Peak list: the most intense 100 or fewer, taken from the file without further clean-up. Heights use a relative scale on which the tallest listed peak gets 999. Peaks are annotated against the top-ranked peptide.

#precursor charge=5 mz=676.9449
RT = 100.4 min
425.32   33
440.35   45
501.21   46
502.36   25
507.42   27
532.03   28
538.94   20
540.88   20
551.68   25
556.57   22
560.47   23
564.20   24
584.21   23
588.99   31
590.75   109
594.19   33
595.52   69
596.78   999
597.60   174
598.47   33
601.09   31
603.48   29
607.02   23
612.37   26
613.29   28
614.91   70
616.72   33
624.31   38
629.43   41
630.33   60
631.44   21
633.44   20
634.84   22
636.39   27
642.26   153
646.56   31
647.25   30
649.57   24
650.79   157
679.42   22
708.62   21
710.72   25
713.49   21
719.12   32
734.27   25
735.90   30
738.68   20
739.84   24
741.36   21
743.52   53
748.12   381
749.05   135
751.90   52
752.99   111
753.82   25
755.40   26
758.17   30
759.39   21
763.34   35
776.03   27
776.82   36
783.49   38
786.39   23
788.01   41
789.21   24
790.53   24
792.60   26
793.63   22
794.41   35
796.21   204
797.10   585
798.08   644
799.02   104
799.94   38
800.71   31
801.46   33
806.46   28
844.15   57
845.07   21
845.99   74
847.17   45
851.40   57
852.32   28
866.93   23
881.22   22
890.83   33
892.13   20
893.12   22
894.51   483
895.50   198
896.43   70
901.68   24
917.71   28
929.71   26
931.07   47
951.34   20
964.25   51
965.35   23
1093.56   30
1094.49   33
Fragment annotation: 752.99 (y12++), 894.51 (y15++), 596.78 (y15+++), 964.25 (b9), 748.12 (b14++), 797.10 (b15++), 590.75 (y15-H2O+++ or y15-NH3+++), 796.21 (y13++ or b22+++), 965.35 (b9 isotope)
Suggested sequence: SSHLPTEVIEK(+8.01)PPAVPVSFEFSDAK(+8.01)DENER(+10.01)
Chance of being right: 0.90
Calculated monoisotopic mass: 3379.6782 Da
Precursor mass error: +2.9 ppm
Protein: Microtubule-associated protein 1B (MAP1B, P46821)
Residues: 1345-1374
Order taken from the database: S1-I9, E10-A14, P16-S18, F19-R30

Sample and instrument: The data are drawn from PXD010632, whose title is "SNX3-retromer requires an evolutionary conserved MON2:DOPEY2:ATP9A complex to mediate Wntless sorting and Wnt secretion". Source species: Homo sapiens. Conditions of this sample: strain: RPE-1; material: cell lysate; extract: GFP nanotrap immunoprecipitation; silac channels: GFP (light), GFP-SNX3 (medium), GFP-SNX12 (heavy). Digestion enzyme: trypsin. For these measurements the instrument was LTQ Orbitrap Velos and fragmentation was done by CID. Fragment tolerance: 0.5 m/z.